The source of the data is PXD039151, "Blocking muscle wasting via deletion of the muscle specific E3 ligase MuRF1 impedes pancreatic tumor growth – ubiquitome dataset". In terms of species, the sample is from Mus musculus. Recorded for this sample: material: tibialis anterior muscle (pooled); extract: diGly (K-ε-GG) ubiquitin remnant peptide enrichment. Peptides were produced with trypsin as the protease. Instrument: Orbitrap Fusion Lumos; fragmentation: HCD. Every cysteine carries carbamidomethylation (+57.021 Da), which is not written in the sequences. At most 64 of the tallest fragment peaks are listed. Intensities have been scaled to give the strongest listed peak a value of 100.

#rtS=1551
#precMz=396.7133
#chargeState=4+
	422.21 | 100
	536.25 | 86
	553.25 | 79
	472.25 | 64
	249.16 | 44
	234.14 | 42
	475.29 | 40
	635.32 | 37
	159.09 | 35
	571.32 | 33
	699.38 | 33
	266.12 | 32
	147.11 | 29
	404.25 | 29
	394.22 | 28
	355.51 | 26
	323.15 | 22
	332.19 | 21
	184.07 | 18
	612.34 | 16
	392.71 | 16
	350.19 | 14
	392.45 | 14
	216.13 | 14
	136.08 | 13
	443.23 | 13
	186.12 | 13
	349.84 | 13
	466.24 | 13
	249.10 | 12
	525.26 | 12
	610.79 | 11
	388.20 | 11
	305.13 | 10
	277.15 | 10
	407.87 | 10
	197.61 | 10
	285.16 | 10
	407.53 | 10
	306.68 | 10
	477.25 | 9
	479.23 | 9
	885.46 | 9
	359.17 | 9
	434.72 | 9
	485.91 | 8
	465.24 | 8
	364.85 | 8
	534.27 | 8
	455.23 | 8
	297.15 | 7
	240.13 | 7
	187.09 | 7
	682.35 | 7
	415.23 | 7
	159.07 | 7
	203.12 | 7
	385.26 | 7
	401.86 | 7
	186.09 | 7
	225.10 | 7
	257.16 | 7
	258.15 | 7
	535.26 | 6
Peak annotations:
147.11	y1
234.14	y2
404.25	y4
475.29	y5
612.34	y6
306.68	y6²⁺
485.91	y14³⁺
186.12	b2
699.38	b7
350.19	b7²⁺
885.46	b8
443.23	b8²⁺
216.13	y2-H2O
534.27	y10-NH3²⁺
682.35	b7-NH3
434.72	b8-NH3²⁺
610.79	b12-NH3²⁺
392.45	precursor-NH3⁴⁺
240.13	int(GIS-H2O)
258.15	int(GIS)
266.12	int(HAG)
159.09	immonium W
392.71	precursor-NH3⁴⁺ 13C
Putative IDs: {"KGKGEQAWSHAGISK": "99%"}
Theoretical neutral mass: 1582.8216 Da | Precursor mass error: +1.6 ppm | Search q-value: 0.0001 | Protein's organism: Mus musculus | Measured neutral mass: 1582.824 Da